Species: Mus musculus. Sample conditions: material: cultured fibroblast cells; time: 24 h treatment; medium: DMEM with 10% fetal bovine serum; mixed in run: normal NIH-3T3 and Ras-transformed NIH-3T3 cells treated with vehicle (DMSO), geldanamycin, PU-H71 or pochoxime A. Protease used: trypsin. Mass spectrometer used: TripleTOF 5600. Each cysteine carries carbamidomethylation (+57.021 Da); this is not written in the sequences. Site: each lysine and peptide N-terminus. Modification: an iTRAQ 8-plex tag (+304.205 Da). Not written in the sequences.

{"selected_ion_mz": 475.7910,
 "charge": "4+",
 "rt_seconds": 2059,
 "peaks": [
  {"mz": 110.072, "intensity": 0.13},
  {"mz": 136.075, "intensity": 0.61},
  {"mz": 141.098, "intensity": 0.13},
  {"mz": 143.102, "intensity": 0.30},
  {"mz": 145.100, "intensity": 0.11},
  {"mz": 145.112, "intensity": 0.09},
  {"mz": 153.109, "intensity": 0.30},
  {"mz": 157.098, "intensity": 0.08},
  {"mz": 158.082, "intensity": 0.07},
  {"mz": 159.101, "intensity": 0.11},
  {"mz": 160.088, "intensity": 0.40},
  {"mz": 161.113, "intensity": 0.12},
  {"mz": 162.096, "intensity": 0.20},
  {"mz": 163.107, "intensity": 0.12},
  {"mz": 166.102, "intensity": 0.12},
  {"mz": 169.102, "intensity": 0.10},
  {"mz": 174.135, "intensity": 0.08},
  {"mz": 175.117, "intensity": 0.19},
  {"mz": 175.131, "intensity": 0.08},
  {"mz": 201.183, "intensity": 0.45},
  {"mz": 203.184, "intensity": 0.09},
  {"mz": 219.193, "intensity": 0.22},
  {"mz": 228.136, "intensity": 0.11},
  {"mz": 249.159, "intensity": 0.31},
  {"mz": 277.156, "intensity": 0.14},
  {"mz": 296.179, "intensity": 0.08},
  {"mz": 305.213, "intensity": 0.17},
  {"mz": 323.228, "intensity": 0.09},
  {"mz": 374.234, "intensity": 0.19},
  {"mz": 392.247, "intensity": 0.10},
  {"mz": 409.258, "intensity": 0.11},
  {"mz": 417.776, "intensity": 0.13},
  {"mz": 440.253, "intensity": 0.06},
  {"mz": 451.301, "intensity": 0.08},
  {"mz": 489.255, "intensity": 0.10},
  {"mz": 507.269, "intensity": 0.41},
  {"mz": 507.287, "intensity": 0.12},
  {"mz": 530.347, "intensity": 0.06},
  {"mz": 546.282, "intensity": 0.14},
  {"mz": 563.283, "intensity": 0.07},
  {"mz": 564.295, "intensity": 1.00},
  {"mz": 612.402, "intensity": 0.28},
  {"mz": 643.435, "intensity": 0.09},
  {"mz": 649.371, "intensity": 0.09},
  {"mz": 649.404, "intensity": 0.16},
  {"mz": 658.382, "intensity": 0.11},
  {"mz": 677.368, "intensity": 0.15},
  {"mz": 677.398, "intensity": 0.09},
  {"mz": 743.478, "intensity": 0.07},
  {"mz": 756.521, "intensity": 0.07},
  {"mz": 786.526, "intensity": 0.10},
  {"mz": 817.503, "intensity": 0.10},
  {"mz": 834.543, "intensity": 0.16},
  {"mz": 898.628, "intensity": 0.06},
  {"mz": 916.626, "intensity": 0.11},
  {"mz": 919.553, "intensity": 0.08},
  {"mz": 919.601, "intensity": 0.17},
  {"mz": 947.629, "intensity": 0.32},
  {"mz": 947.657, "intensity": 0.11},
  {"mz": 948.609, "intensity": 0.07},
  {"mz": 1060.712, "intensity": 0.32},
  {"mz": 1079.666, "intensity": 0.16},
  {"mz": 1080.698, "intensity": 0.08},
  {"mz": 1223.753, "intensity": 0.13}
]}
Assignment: SDGIYIINLKR
Match confidence: 99%
Mods: only the fixed ones
Molecular formula: C72[13C]14H146N22[15N]2O23
Monoisotopic mass: 1899.1403 Da
Precursor mass error: -2.8 ppm
Share of listed intensity explained: 39%
Bond coverage: 8 of 10
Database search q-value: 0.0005
Protein: Small ribosomal subunit protein uS2 (Rpsa, P14206)
Residues: 43-53
Measured neutral mass: 1899.135 Da
Order not fixed by the main ion series: N8-K10
Annotated peaks: 136.075 is Y immonium, 175.117 is y1, 305.213 is intact tag, 392.247 is b1, 409.258 is y4-NH3²⁺, 417.776 is y4²⁺, 489.255 is b2-H2O, 507.269 is b2, 546.282 is b3-H2O, 564.295 is b3, 612.402 is y7²⁺, 677.368 is b4, 834.543 is y4, 947.629 is y5, 1060.712 is y6